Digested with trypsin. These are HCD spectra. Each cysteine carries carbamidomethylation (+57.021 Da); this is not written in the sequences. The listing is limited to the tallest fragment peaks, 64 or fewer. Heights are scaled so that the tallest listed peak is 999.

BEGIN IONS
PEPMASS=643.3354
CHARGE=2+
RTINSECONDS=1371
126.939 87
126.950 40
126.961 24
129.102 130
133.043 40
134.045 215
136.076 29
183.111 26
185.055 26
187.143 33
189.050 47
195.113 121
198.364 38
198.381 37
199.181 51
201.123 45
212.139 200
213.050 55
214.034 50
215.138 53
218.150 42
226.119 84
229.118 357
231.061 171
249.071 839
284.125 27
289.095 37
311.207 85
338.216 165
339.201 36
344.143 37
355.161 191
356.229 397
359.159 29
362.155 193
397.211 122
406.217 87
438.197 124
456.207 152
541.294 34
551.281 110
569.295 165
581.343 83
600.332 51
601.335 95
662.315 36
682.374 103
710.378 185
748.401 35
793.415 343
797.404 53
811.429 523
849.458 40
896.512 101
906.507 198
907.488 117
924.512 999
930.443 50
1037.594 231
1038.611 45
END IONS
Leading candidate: KVQPQETIIDD
Confidence in the match: confident, 99%
Chemical formula: C55H92N14O21
Monoisotopic mass: 1284.6561 Da
Mass error: +0.1 ppm
Explained intensity: 77%
Measured neutral mass: 1284.656 Da
Cleavage: one end was not made by the enzyme
Order not fixed by the main ion series: K1-Q3, P4-Q5
What each peak is:
134.045 y1
187.143 int. TI-CO
201.123 int. ID-CO
215.138 int. TI
226.119 int. QP
229.118 int. ID
231.061 y2-H2O
249.071 y2
338.216 b3-H2O
339.201 b3-NH3
344.143 y3-H2O
355.161 int. PQE
356.229 b3
362.155 y3
397.211 b7-H2O^2
406.217 b7^2
456.207 int. PQET
569.295 int. PQETI
581.343 b5
682.374 int. PQETII
710.378 b6
793.415 b7-H2O
811.429 b7
896.512 a8
906.507 b8-H2O
907.488 b8-NH3
924.512 b8
930.443 y8
1037.594 b9